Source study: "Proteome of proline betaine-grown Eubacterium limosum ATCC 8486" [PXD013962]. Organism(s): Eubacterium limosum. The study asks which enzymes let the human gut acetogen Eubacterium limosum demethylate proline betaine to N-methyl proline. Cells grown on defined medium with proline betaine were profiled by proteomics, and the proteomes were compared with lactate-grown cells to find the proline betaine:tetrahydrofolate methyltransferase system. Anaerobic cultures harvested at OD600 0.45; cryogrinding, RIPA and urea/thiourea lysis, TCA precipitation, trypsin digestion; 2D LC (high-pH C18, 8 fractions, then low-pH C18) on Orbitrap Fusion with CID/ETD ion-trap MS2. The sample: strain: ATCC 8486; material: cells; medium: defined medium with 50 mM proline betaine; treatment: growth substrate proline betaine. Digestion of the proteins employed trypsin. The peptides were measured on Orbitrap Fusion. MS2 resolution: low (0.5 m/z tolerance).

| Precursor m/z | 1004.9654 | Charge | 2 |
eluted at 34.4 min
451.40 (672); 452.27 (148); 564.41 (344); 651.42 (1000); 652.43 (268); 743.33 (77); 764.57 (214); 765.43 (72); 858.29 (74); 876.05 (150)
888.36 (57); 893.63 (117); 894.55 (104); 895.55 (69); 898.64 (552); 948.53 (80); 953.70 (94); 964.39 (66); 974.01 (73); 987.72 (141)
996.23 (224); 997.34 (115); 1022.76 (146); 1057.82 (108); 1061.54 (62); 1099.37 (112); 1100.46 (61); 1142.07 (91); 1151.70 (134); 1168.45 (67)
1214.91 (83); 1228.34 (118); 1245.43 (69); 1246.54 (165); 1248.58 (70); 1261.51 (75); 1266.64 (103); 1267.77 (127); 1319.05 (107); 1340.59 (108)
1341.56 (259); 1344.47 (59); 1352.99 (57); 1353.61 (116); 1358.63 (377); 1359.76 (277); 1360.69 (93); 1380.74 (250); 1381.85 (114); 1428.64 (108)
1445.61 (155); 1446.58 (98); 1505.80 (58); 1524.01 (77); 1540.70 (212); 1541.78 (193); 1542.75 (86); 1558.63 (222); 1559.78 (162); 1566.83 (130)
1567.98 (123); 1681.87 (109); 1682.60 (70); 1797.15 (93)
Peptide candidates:
1. NVNDWNDEEEISIYLR (confident)
Modified residues: none | Molecular formula: C87H129N23O32 | Precursor error: -0.6 ppm | Cleavages seen: 12 of 15 | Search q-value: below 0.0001 | Observed mass: 2007.916 Da
Fragment assignments: 451.40 = y3; 452.27 = y3 13C; 564.41 = y4; 651.42 = y5; 652.43 = y5 13C; 743.33 = b6; 764.57 = y6; 765.43 = y6 13C; 858.29 = b7; 893.63 = y7; 898.64 = y14(2+); 996.23 = parent-18(2+); 1022.76 = y8; 1151.70 = y9; 1245.43 = b10; 1248.58 = y10-18; 1266.64 = y10; 1340.59 = b11-18; 1341.56 = b11-17; 1358.63 = b11; 1359.76 = b11 13C; 1380.74 = y11; 1381.85 = y11 13C; 1428.64 = b12-17; 1445.61 = b12; 1446.58 = b12 13C; 1540.70 = b13-18; 1541.78 = b13-18 13C; 1558.63 = b13; 1559.78 = b13 13C; 1566.83 = y12; 1567.98 = y12 13C; 1681.87 = y13